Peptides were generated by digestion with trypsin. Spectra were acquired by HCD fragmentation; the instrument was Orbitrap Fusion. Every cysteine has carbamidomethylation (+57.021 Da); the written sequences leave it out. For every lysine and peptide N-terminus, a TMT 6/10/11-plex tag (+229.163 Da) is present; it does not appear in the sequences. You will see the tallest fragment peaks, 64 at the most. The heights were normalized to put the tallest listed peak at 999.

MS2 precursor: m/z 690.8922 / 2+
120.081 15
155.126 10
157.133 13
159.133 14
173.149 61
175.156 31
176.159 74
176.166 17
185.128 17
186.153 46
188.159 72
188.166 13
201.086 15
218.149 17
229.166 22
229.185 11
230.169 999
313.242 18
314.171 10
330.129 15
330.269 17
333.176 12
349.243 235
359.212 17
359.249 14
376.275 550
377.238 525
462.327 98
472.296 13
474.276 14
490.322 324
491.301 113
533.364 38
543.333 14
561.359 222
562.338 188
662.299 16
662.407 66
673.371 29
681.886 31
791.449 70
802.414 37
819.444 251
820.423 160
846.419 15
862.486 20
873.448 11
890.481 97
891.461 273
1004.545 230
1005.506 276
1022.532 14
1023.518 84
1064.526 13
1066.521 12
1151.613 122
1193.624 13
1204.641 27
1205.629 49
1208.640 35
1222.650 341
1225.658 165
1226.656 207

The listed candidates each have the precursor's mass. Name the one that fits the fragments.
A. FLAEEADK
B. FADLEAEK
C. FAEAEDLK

Choose A, FLAEEADK.

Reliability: 0.99
Explained peaks:
mz,ion
120.081,F immonium
157.133,internal-LA-CO
185.128,internal-LA
201.086,internal-AE
230.169,intact tag
314.171,internal-LAE
330.129,internal-AEE
349.243,a1
359.249,y1-NH3
376.275,y1
377.238,b1
462.327,a2
474.276,y2-NH3
490.322,b2
491.301,y2
533.364,a3
561.359,b3
562.338,y3
673.371,y4-H2O
681.886,parent-H2O++
791.449,a5
802.414,y5-H2O
819.444,b5
820.423,y5
862.486,a6
873.448,y6-H2O
890.481,b6
891.461,y6
1004.545,y7
1005.506,b7